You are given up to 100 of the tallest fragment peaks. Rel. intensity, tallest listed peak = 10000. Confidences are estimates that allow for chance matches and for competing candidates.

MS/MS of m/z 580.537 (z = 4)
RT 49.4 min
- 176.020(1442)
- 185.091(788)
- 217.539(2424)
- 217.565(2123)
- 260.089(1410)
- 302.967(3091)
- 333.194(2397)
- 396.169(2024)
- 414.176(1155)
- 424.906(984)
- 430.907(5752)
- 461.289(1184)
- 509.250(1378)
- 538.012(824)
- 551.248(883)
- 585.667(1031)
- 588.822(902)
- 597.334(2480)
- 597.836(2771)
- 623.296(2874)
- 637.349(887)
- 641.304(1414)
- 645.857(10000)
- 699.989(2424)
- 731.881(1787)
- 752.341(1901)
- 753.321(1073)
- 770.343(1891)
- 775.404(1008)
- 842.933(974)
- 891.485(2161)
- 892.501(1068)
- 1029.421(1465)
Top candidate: EFHLNESGDPSSKSTEIKWK 90%
Modifications: none
Molecular formula: C102H155N27O35
Calculated mass: 2318.1179 Da
Explained intensity: 74%
Cleavages seen: 9 of 19
Protein's organism: Homo sapiens
Observed mass: 2318.119 Da
Order not fixed by the main ion series: E1-H3, L4-N5, G8-D9, S11-K13, S14-I17, W19-K20
Labelled peaks:
* 333.194 = y2
* 461.289 = y3
* 891.485 = y7
* 597.334 = y10++
* 645.857 = y11++
* 430.907 = y11+++
* 731.881 = y13++
* 775.404 = y14++
* 414.176 = b3
* 641.304 = b5
* 770.343 = b6
* 1029.421 = b9
* 588.822 = y10-NH3++
* 637.349 = y11-NH3++
* 396.169 = b3-H2O
* 509.250 = b4-H2O
* 623.296 = b5-H2O
* 752.341 = b6-H2O
* 753.321 = b6-NH3
* 185.091 = int(PS)
* 260.089 = int(SGD)
* 597.836 = y10++ isotope

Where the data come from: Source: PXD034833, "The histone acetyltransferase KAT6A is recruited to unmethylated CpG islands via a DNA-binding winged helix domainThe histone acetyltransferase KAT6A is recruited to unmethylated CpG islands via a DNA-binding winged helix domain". The sample derives from Homo sapiens. Experimental condition: strain: HEK293; material: cells; extract: FLAG immunoprecipitation. Enzyme: trypsin. The measurements used Q Exactive HF as the mass spectrometer and HCD for fragmentation.